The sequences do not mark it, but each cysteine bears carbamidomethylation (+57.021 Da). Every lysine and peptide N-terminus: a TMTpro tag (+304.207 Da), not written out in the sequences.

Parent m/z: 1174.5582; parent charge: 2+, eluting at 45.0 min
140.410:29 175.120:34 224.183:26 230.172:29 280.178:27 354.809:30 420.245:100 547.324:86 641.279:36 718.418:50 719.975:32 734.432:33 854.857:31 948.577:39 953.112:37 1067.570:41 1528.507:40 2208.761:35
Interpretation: DIGQCCNEFIMEGTLTR
Confidence in the match: probable
Modified residues: only the fixed ones
Elemental formula: C91[13C]7H159N25[15N]2O33S3
Calculated mass: 2347.0931 Da
Matched intensity: 42%
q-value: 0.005
Stretches of unproven order: I2-Q4, C5-E8, F9-E12, G13-T16
Ions assigned:
mz,ion
175.12,y1
420.25,b1
547.32,y5
718.42,b4
1067.57,y9

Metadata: The sample originates from Mus musculus. Recorded for this sample: material: medial prefrontal cortex. The protein sample was treated with trypsin for digestion. Instrument: Orbitrap Fusion Lumos.